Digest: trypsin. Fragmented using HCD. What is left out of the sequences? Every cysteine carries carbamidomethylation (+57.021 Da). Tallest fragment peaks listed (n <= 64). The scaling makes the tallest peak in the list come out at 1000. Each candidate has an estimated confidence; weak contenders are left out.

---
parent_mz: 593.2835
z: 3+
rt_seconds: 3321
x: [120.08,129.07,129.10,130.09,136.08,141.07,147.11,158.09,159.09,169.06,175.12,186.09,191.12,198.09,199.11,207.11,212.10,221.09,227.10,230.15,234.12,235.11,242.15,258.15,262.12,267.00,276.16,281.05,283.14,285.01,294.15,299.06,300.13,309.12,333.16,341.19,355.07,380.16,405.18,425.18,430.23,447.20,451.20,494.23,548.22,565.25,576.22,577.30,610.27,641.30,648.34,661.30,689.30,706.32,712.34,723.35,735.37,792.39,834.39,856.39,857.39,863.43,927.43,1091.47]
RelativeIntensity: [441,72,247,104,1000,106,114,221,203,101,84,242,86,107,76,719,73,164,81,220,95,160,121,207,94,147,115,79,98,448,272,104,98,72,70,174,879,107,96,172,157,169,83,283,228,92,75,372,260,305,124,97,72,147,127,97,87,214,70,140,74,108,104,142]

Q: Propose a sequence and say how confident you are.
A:
#1 NANFYLQAGSAFAEM[Oxidation]K | 0.99

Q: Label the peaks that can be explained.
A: y1 at 147.11; y2 at 294.15; y3++ at 212.10; y4 at 494.23; y5 at 641.30; y6 at 712.34; y8 at 856.39; y9 at 927.43; b2 at 186.09; b3 at 300.13; b4 at 447.20; b5 at 610.27; b6 at 723.35; y1-H2O at 129.10; y1-NH3 at 130.09; y2-CH4SO at 230.15; y3-H2O at 405.18; y4-CH4SO at 430.23; y5-CH4SO at 577.30; y6-CH4SO at 648.34; y7-CH4SO at 735.37; y8-CH4SO at 792.39; y9-CH4SO at 863.43; b2-NH3 at 169.06; b6-NH3 at 706.32; b7-NH3 at 834.39; a2 at 158.09; internal ANF at 333.16; internal NFY at 425.18; imm F at 120.08; imm Y at 136.08